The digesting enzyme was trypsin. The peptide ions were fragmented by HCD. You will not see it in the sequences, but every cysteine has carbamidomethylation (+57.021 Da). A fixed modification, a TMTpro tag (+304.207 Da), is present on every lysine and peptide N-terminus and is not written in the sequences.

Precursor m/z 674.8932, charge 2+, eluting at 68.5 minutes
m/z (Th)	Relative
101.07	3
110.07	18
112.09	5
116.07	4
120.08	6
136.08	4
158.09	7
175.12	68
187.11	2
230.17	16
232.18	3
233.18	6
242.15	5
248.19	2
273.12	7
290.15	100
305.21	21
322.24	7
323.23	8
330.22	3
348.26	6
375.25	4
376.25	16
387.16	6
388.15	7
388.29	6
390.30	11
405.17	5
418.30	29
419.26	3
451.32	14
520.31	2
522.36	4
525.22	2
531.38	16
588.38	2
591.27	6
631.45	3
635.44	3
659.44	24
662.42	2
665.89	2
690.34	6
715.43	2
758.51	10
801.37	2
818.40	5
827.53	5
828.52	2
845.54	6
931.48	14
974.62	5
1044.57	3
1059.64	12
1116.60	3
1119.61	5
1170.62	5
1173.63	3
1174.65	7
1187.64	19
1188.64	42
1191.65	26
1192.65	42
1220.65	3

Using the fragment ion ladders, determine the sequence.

In neutral form, the 2+ precursor at m/z 674.8932 has a mass of 1347.772 Da.

Starting from water plus a proton (19.018), the y series reads from the C-terminus:
y1 175.12: +156.10 = R
y2 290.15: +115.03 = D
y3 405.17: +115.02 = D
y5 591.27: +186.10 = possibly S + V (order not shown)
y6 690.34: +99.07 = V
y7 818.40: +128.06 = Q
y8 931.48: +113.08 = L/I
Spacing between the final y ion and MH+: 417.30 = L/I with the terminal +304.21

b series, read from the N-terminus, starting from a proton (1.007):
b1 418.30: +417.29 = L/I with the terminal +304.21
b2 531.38: +113.08 = L/I
b3 659.44: +128.06 = Q
b4 758.51: +99.07 = V
b5 845.54: +87.03 = S
b7 1059.64: +214.10 = possibly D + V (order not shown)
From the end of the b ladder to the whole peptide (MH+, less water): 271.13 = possibly D + R (order not shown)

Across the two ladders, b 845.54 to the complement of y 405.17: 99.08 = V

LLQVSVDDR matches; calculated mass 1347.768 Da. The steps do not tell L from I, so the letters chosen there are not shown by the ladders.

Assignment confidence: 99%
Peak identities: [(290.15, "y2"), (175.12, "y1"), (418.30, "b1"), (659.44, "b3"), (305.21, "whole tag"), (531.38, "b2"), (931.48, "y8"), (1059.64, "b7"), (390.30, "a1"), (758.51, "b4"), (273.12, "y2-NH3"), (388.15, "y3-NH3"), (158.09, "y1-NH3"), (387.16, "y3-H2O"), (845.54, "b5"), (591.27, "y5"), (690.34, "y6"), (818.40, "y7"), (242.15, "int. LQ"), (827.53, "b5-H2O"), (112.09, "imm. R-NH3"), (405.17, "y3"), (101.07, "imm. Q"), (631.45, "a3"), (828.52, "b5-NH3"), (187.11, "int. VS"), (665.89, "prec-H2O++"), (801.37, "y7-NH3")]